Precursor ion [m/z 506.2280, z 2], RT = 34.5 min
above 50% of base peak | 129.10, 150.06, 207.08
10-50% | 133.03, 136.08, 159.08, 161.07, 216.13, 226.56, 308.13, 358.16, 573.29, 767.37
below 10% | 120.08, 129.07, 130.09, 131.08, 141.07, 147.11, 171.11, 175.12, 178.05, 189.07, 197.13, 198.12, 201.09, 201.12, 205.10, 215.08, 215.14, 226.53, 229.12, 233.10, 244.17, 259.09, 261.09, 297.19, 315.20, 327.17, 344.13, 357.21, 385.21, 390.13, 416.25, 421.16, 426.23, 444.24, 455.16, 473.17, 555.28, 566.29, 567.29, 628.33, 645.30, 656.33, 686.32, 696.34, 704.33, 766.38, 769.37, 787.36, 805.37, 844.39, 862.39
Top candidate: SKVEEMTGM (0.99)
Modified residues: none
Molecular formula: C40H70N10O16S2
Monoisotopic mass: 1010.4413 Da
Precursor neutral mass: 1010.441 Da
Termini: one end was not made by the enzyme
Stretches of unproven order: S1-K2
Peak assignments: int TG-CO (131.08); int TG-H2O (141.07); y1 (150.06); int TG (159.08); y2-H2O (189.07); b2-H2O (198.12); int VE-CO (201.12); int MT-CO (205.10); y2 (207.08); int MT-H2O (215.08); b2 (216.13); int VE (229.12); int MT (233.10); int EE (259.09); int EM (261.09); b3-H2O (297.19); y3 (308.13); b3 (315.20); int KVE (357.21); int VEE (358.16); int EEM (390.13); a4 (416.25); y4-H2O (421.16); b4 (444.24); b5-H2O (555.28); b5 (573.29); b6-H2O (686.32); b6 (704.33); b7-H2O (787.36); b7 (805.37); b8-H2O (844.39); b8 (862.39)

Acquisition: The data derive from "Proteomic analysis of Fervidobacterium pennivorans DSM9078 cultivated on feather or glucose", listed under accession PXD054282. The sample is from Fervidobacterium pennivorans DSM 9078. The sample: strain: DSM 9078; genome: CP003260. Cleavage enzyme: trypsin. The instrument in this experiment was Orbitrap Exploris 480.